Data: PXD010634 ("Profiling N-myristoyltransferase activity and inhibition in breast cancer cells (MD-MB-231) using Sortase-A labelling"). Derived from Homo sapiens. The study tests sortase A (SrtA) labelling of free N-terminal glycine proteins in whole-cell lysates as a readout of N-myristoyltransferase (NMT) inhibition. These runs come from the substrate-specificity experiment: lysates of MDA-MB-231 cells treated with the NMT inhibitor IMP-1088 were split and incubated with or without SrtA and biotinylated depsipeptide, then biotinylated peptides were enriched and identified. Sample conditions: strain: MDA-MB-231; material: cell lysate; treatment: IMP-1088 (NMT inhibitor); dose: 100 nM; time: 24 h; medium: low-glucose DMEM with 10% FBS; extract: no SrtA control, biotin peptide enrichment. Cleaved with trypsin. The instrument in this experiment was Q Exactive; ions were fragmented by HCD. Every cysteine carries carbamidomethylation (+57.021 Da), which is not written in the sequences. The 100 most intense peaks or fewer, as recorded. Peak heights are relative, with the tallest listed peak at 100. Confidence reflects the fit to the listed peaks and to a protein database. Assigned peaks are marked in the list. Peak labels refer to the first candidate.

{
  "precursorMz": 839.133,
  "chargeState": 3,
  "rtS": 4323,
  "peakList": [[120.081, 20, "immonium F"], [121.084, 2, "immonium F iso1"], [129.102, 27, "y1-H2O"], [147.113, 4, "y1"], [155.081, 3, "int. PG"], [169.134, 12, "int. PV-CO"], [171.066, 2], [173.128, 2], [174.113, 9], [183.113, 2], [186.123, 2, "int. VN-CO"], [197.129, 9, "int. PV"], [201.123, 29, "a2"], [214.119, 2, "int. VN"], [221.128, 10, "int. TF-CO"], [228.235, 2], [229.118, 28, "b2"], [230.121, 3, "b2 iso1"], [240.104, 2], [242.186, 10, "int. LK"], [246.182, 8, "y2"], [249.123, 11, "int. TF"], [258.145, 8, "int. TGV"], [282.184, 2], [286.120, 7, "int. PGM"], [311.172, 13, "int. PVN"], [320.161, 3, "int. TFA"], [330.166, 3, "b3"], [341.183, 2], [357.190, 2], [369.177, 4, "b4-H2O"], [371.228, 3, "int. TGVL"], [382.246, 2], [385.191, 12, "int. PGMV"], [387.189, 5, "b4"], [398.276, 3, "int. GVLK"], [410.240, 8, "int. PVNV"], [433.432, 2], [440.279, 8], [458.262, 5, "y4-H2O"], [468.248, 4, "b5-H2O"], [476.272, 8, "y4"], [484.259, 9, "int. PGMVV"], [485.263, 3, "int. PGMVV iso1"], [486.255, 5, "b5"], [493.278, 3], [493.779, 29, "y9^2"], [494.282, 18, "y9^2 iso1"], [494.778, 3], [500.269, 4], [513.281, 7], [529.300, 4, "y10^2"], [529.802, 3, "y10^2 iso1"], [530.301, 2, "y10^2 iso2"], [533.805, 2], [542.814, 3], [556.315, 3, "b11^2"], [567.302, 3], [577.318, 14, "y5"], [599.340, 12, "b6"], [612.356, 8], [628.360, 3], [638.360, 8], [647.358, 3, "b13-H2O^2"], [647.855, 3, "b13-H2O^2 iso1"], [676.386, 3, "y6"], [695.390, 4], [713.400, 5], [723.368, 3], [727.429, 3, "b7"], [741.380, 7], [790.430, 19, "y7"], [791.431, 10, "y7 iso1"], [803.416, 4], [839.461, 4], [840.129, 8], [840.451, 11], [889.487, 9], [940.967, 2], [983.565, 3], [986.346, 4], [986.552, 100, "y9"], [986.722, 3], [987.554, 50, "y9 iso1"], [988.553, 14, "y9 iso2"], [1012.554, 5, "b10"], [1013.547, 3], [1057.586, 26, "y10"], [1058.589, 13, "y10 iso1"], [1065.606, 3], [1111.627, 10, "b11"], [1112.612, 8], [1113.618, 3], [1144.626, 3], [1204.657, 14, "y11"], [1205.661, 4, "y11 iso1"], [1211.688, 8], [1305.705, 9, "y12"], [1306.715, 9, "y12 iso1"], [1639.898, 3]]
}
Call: VETGVLKPGMVVTFAPVNVTTEVK (firm, 99%)
Modified residues: none
Elemental formula: C114H191N27O34S
Calculated monoisotopic mass: 2514.3767 Da
Share of listed intensity explained: 79%
Cleavages seen: 18 of 23
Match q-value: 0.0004
Neutral mass: 2514.377 Da